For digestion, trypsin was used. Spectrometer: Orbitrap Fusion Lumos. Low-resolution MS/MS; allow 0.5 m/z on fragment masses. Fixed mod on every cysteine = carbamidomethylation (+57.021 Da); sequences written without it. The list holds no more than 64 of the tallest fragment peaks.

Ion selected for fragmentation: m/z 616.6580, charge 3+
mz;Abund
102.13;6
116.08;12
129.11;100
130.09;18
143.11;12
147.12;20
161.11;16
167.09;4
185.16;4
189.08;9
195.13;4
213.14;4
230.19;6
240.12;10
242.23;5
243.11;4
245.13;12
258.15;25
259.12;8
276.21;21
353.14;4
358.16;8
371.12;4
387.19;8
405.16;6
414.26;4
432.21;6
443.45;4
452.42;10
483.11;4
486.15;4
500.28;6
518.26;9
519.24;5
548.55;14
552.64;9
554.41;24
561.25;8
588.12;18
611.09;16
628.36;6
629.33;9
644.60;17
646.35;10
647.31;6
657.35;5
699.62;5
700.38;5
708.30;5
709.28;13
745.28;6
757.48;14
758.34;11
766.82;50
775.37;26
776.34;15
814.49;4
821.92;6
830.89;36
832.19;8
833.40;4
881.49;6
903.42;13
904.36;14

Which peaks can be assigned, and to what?
y1 147.12
y2 276.21
y3 405.16
y4 518.26
y5 646.35
y6 775.37
y7 903.42
y7²⁺ 452.42
y9²⁺ 552.64
y10²⁺ 588.12
y11²⁺ 644.60
y12²⁺ 709.28
y13²⁺ 766.82
y14²⁺ 830.89
b2 189.08
b4 432.21
b5 561.25
b7 745.28
y1-H2O 129.11
y2-H2O 258.15
y3-H2O 387.19
y5-H2O 628.36
y5-NH3 629.33
b4-H2O 414.26
b8-H2O 814.49
a2 161.11
y13-H2O²⁺ or y6-H2O 757.48
y6 iso1 776.34

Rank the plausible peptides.
1) STKDELASLKEQLEEK, 99%

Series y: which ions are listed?
y1, y2, y3, y4, y5, y6, y7, y9, y10, y11, y12, y13 and y14.

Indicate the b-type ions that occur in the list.
b2, b4, b5 and b7.